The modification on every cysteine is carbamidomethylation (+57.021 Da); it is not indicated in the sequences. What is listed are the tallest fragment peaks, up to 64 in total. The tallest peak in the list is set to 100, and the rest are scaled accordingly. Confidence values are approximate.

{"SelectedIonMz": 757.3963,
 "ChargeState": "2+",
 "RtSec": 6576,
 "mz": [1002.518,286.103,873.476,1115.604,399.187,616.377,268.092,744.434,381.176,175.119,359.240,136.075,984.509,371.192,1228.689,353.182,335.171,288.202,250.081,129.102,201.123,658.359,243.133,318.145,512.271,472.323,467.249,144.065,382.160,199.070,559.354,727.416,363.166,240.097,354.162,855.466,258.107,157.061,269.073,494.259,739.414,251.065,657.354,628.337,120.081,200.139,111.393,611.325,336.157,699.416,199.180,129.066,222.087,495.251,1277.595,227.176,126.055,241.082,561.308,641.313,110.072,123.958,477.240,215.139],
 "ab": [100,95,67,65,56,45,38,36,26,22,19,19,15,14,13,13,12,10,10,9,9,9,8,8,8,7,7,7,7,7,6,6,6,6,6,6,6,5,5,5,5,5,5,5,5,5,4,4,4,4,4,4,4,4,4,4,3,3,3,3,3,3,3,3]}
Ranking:
1. [Acetyl]-ENLLEEQGSIALR	0.60
2. another sequence or form	0.40
Peak annotations: 144.07 a1 | 175.12 y1 | 199.18 internal LL-CO | 201.12 internal SI | 215.14 internal LE-CO | 227.18 internal LL | 243.13 internal LE | 258.11 a2 | 268.09 b2-H2O | 269.07 b2-NH3 | 286.10 b2 | 288.20 y2 | 359.24 y3 | 371.19 a3 | 381.18 b3-H2O | 382.16 b3-NH3 | 399.19 b3 | 472.32 y4 | 494.26 b4-H2O | 512.27 b4 | 559.35 y5 | 616.38 y6 | 641.31 b5 | 744.43 y7 | 855.47 y8-H2O | 873.48 y8 | 984.51 y9-H2O | 1002.52 y9 | 1115.60 y10 | 1228.69 y11

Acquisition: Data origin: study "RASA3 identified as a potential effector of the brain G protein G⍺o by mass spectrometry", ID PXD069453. This sample is of Mus musculus origin. The sample: material: whole brain lysate immunoprecipitate; treatment: control IgG IP; extract: gel plug in-gel tryptic digest. Peptides were generated by digestion with trypsin. Fragmentation was carried out by HCD, with Q Exactive Plus as the instrument.